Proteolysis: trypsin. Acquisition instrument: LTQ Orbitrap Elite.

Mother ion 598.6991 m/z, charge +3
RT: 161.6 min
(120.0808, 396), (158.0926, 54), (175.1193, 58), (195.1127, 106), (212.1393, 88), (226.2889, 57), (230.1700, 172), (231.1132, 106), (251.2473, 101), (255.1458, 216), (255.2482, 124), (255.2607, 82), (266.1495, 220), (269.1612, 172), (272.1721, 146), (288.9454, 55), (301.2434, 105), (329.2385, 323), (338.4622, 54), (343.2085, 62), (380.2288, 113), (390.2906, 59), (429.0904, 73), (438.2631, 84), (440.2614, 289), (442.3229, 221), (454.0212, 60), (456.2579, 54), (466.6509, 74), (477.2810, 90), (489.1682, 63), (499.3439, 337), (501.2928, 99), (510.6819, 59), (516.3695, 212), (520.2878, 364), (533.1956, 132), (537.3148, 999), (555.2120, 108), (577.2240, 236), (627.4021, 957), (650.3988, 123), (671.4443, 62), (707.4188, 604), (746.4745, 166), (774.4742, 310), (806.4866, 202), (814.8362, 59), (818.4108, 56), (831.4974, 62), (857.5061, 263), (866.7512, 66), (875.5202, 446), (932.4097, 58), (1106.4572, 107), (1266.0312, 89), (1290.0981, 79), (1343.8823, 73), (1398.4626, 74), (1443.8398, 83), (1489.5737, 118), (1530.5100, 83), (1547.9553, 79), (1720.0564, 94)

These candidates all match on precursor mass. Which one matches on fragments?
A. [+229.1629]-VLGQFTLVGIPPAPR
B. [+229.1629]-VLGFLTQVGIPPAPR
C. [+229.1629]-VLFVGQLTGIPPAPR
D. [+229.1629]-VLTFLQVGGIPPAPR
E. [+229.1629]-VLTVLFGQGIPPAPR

Answer A: [+229.1629]-VLGQFTLVGIPPAPR.

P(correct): 99%
Peaks accounted for: imm F at 120.0808 | y(1)-NH3 at 158.0926 | y(1) at 175.1193 | internal-PP at 195.1127 | tag ion at 230.1700 | y(2)-NH3 at 255.1458 | internal-PPA at 266.1495 | y(5)++ at 269.1612 | y(2) at 272.1721 | a(1) at 301.2434 | b(1) at 329.2385 | y(3) at 343.2085 | y(4) at 440.2614 | b(2) at 442.3229 | b(3) at 499.3439 | y(5)-NH3 at 520.2878 | y(5) at 537.3148 | b(4) at 627.4021 | y(6) at 650.3988 | y(7) at 707.4188 | a(5) at 746.4745 | b(5) at 774.4742 | y(8) at 806.4866 | b(6)-H2O at 857.5061 | b(6) at 875.5202